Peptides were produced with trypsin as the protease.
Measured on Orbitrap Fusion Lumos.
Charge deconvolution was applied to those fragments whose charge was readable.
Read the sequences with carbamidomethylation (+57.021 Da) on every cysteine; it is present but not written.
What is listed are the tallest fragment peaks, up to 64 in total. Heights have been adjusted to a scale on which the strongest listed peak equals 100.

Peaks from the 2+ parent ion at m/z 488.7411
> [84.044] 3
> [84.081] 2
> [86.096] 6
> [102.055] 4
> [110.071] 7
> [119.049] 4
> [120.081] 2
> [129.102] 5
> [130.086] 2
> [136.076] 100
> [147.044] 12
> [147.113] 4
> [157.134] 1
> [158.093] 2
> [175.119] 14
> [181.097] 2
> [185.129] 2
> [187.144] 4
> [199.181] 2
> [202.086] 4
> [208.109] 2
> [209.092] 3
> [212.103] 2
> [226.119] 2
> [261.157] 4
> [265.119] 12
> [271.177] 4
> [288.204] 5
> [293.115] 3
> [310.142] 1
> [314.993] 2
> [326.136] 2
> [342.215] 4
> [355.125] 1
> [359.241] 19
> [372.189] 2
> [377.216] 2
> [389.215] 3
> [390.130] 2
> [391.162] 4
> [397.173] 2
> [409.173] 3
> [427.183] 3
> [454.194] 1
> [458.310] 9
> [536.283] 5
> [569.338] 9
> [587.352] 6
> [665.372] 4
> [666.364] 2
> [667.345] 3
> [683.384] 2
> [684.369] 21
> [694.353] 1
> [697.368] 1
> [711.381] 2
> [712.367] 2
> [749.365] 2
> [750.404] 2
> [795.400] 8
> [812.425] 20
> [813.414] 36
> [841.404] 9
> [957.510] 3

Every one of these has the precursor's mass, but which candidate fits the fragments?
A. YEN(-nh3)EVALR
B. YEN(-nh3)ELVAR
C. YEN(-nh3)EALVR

A (YEN(-nh3)EVALR).

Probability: 90%
Marked peaks:
175.119 → y1+ +R
288.204 → y2+ +L
359.241 → y3+ +A
458.310 → y4+ +V
587.352 → y5+ +E
684.369 → y6+ +N(-nh3)
813.414 → y7+ +E
293.115 → b2+ +YE
390.130 → b3+ +N(-nh3)
158.093 → y1-NH3+
271.177 → y2-NH3+
342.215 → y3-NH3+
569.338 → y5-H2O+
666.364 → y6-H2O+
667.345 → y6-NH3+
795.400 → y7-H2O+
265.119 → a2+
157.134 → AL-CO internal
185.129 → AL internal
326.136 → N(-nh3)EV internal
397.173 → N(-nh3)EVA internal
84.044 → imm E-H2O
86.096 → imm L/I
102.055 → imm E
136.076 → imm Y